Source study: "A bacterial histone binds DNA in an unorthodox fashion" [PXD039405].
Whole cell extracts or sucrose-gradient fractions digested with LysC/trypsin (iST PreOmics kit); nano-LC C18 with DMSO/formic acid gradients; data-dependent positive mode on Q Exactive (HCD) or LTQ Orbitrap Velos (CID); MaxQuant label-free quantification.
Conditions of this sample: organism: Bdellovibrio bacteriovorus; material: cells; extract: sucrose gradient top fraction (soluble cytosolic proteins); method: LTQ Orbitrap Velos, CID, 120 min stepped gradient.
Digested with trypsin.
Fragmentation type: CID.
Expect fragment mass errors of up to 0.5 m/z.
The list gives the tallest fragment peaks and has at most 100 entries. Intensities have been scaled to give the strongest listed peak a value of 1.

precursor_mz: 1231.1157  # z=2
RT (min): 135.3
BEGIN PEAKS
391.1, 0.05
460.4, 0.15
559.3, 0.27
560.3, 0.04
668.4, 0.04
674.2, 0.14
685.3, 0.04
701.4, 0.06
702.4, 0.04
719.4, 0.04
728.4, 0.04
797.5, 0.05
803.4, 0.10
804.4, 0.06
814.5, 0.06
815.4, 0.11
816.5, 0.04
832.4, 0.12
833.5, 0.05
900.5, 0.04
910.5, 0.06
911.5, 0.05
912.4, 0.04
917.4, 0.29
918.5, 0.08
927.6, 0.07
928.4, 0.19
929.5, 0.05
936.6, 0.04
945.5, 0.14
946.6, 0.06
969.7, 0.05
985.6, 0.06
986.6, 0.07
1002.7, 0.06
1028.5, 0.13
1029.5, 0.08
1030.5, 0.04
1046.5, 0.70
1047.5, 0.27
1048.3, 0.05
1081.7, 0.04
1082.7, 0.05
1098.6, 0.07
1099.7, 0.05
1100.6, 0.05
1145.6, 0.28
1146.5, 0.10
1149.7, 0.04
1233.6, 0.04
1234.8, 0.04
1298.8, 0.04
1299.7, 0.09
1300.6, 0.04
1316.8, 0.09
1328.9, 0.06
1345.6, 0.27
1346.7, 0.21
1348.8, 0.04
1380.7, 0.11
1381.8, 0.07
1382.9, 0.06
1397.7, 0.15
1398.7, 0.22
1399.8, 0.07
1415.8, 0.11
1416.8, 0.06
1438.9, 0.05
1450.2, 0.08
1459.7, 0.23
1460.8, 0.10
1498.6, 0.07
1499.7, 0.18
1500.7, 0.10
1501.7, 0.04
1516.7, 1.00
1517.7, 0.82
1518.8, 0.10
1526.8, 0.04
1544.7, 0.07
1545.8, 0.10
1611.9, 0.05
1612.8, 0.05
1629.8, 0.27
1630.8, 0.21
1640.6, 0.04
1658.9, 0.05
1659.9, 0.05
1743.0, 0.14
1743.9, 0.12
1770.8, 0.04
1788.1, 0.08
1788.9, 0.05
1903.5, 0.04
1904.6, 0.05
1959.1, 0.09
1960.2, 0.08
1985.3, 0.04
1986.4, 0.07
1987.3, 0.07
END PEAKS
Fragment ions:
460.4  y4
559.3  y5
674.2  y6
803.4  y7
917.4  y8
1046.5  y9
1145.6  y10
1345.6  y12
1459.7  y13
1516.7  y14
1629.8  y15
1743.0  y16
391.1  b3
719.4  b6
832.4  b7
945.5  b8
1002.7  b9
1316.8  b12
1415.8  b13
1544.7  b14
1658.9  b15
900.5  y8-NH3
1028.5  y9-H2O
1498.6  y14-H2O
1499.7  y14-NH3
701.4  b6-H2O
814.5  b7-H2O
815.4  b7-NH3
927.6  b8-H2O
928.4  b8-NH3
985.6  b9-NH3
1098.6  b10-H2O
1298.8  b12-H2O
1299.7  b12-NH3
1397.7  b13-H2O
1398.7  b13-NH3
1526.8  b14-H2O
1770.8  b16-NH3
560.3  y5 iso1
816.5  b7-NH3 iso1
833.5  b7 iso1
918.5  y8 iso1
929.5  b8-NH3 iso1
946.6  b8 iso1
1029.5  y9-H2O iso1
1047.5  y9 iso1
1146.5  y10 iso1
1300.6  b12-NH3 iso1
1346.7  y12 iso1
1399.8  b13-NH3 iso1
1416.8  b13 iso1
1460.8  y13 iso1
1500.7  y14-NH3 iso1
1517.7  y14 iso1
1630.8  y15 iso1
1659.9  b15 iso1
1743.9  y16 iso1
Matches:
#1 NEFLSQLLGNLSVENEDVGVER | 0.98
Chemical formula: C105H169N29O39 | Bonds covered: 13 of 21 | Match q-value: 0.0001 | Observed mass: 2460.217 Da | Residues whose order the peaks leave open: N1-F3, L4-Q6, L11-S12, G19-R22